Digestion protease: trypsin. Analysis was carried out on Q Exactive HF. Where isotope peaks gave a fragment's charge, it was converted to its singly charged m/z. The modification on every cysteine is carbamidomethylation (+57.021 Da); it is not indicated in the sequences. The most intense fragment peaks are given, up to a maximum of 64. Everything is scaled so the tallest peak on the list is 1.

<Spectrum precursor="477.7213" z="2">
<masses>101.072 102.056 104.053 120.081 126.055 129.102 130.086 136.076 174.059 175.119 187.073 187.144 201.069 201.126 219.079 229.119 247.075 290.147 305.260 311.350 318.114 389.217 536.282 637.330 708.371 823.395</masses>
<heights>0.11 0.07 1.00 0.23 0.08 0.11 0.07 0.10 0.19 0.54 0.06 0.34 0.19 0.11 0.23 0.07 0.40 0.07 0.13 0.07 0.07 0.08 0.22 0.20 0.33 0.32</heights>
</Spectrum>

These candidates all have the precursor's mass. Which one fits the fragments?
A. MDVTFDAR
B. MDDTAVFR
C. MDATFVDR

C. Totals of matched b and y ions: 4 for A, 4 for B and 9 for C.

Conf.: confident
Peak labels: 104.053: imm M, 120.081: imm F, 175.119: y1, 187.073: int(DA), 219.079: a2, 247.075: b2, 290.147: y2, 318.114: b3, 389.217: y3, 536.282: y4, 637.330: y5, 708.371: y6, 823.395: y7